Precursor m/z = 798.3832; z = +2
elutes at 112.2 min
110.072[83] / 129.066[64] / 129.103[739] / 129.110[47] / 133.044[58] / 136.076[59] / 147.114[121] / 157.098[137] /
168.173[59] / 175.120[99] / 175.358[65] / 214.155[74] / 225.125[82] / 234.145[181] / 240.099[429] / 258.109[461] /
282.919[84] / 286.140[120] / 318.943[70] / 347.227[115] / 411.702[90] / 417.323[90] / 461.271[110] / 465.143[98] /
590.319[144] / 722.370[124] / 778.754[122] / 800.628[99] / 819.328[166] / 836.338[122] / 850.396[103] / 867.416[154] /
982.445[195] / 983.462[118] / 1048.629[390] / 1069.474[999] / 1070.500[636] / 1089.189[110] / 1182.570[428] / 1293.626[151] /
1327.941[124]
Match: GVQELSDNYENLSK (90%); GIQDLSDNYENLSK (5%)
More than one peptide fits the precursor and some of the fragments.
Calculated mass: 1594.7475 Da
Intensity explained: 57%
Cleavages seen: 10 of 13
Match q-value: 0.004
Organism: Helicobacter pylori
Neutral mass: 1594.752 Da
Peak labels (best match):
129.103 a_2
136.076 immonium Y
147.114 y_1
157.098 b_2
234.145 y_2
240.099 internal QE-H2O
258.109 internal QE
347.227 y_3
461.271 y_4
590.319 y_5
850.396 y_7-NH3
867.416 y_7
982.445 y_8
1069.474 y_9
1182.570 y_10

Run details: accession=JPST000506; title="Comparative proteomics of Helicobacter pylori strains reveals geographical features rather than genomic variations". Sample details: organism: Helicobacter pylori. Proteins were digested with trypsin.